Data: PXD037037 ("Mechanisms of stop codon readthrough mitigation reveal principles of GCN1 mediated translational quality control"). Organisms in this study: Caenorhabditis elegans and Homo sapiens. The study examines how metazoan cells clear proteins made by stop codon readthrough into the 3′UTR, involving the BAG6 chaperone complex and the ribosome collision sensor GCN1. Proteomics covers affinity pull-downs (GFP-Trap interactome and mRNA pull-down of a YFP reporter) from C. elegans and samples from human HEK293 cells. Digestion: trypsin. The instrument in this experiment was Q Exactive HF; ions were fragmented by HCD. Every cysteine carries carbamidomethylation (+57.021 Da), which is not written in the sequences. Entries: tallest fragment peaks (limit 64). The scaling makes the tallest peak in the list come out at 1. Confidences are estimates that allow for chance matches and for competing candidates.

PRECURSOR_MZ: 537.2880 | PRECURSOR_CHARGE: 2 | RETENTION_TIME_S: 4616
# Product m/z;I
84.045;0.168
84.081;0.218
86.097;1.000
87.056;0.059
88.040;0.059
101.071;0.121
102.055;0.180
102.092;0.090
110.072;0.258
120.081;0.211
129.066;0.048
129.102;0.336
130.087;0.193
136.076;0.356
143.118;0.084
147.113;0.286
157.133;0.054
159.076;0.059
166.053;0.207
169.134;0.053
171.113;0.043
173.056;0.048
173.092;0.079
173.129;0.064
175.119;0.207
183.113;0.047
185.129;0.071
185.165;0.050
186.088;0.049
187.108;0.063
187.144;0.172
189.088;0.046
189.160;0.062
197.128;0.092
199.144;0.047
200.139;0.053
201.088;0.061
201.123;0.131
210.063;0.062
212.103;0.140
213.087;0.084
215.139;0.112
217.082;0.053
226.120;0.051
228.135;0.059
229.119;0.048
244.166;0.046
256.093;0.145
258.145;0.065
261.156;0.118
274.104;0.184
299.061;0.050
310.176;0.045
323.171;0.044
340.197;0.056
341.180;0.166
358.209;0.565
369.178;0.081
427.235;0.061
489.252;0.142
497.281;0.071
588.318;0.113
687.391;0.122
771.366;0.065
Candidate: GDTLVVMPNK, firm, 99%
Mods: none; Molecular formula: C46H80N12O15S; Error: +2.6 ppm; Intensity explained: 48%; Bond coverage: 8 of 9; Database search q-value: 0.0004; Species: Caenorhabditis elegans; Neutral mass: 1072.561 Da
Peaks accounted for:
147.11 → y1
261.16 → y2
358.21 → y3
489.25 → y4
588.32 → y5
687.39 → y6
173.06 → b2
274.10 → b3
129.10 → y1-H2O
130.09 → y1-NH3
340.20 → y3-H2O
341.18 → y3-NH3
256.09 → b3-H2O
369.18 → b4-H2O
427.24 → internal VVMP
84.08 → imm K-NH3
86.10 → imm L/I
87.06 → imm N
88.04 → imm D